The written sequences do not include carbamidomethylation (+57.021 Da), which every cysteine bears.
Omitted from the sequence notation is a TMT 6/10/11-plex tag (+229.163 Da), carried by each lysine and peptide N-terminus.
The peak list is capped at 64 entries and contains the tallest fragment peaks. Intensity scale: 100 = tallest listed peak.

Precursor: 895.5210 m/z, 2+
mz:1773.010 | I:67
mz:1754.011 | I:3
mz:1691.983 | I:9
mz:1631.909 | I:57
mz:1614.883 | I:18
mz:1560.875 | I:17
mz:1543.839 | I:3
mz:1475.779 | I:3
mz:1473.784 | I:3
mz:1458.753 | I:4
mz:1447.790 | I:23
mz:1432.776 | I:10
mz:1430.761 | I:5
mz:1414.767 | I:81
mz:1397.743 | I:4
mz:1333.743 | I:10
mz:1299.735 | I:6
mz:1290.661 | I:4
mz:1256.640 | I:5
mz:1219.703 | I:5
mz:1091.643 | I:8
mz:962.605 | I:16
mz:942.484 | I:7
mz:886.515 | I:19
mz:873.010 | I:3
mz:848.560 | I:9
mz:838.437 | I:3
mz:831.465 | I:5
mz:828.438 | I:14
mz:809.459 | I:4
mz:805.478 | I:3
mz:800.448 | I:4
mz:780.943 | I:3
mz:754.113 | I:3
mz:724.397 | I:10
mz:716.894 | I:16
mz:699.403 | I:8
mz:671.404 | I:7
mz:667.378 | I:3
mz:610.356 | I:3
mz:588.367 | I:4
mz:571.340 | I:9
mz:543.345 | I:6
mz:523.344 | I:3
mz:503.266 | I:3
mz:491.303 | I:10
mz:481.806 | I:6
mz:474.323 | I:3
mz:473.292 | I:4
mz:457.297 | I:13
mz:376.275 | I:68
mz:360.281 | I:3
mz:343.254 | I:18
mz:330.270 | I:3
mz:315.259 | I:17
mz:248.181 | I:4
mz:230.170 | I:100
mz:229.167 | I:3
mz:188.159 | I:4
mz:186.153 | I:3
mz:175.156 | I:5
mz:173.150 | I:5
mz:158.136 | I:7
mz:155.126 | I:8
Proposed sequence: LNNQENKDK, 0.99
Elemental formula: C68[13C]12H135N18[15N]3O24
Bonds covered: 8 of 8
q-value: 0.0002
Neutral mass: 1789.027 Da
Residues the ladder does not order: none
Matched peaks: 230.170 whole tag; 315.259 a1; 343.254 b1; 376.275 y1; 457.297 b2; 473.292 y2-18; 481.806 y4^2+; 491.303 y2; 543.345 a3; 571.340 b3; 610.356 y6^2+; 667.378 y7^2+; 671.404 a4; 699.403 b4; 724.397 y8^2+; 800.448 a5; 828.438 b5; 848.560 y3; 886.515 p-18^2+; 942.484 b6; 962.605 y4; 1091.643 y5; 1219.703 y6; 1299.735 b7; 1333.743 y7; 1397.743 b8-17; 1414.767 b8; 1430.761 y8-17; 1447.790 y8

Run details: Sample from Staphylococcus aureus. Conditions of this sample: tmt mix: ticagrelor doses and temperatures (2D thermal proteome profiling). The peptides result from digestion with trypsin. The instrument in this experiment was Q Exactive.